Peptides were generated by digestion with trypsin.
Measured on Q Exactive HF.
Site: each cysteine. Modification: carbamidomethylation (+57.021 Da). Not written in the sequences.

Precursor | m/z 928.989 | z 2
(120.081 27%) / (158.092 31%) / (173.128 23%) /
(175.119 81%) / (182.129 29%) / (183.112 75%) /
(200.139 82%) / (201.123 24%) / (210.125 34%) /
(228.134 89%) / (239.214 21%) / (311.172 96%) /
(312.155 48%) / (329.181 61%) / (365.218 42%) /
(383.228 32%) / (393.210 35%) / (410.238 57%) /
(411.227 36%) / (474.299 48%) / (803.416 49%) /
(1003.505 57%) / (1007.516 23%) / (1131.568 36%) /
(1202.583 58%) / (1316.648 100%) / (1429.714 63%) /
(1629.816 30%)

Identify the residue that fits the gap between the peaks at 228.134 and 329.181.
The distance between the peaks is 101.047, which fits the residue mass of threonine (T), 101.048.

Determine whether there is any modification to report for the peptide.
No.

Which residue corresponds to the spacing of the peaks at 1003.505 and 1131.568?
Delta = 128.063; match: glutamine (Q) (residue mass 128.059).

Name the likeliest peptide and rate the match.
QVTVINAQAEAEESLVR
Confidence in the match: 0.99
Not ruled out: nothing close

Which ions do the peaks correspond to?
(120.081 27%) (none) / (158.092 31%) (y1-NH3) / (173.128 23%) (VT-CO internal) /
(175.119 81%) (y1) / (182.129 29%) (none) / (183.112 75%) (VT-H2O internal) /
(200.139 82%) (a2) / (201.123 24%) (VT internal) / (210.125 34%) (b2-H2O) /
(228.134 89%) (b2) / (239.214 21%) (none) / (311.172 96%) (b3-H2O) /
(312.155 48%) (b3-NH3) / (329.181 61%) (b3) / (365.218 42%) (none) /
(383.228 32%) (none) / (393.210 35%) (none) / (410.238 57%) (b4-H2O) /
(411.227 36%) (b4-NH3) / (474.299 48%) (y4) / (803.416 49%) (y7) /
(1003.505 57%) (y9) / (1007.516 23%) (none) / (1131.568 36%) (y10) /
(1202.583 58%) (y11) / (1316.648 100%) (y12) / (1429.714 63%) (y13) /
(1629.816 30%) (y15)

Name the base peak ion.
The annotation at m/z 1316.648 is y12, which stands for the last 12 residues (NAQAEAEESLVR), charge 1+.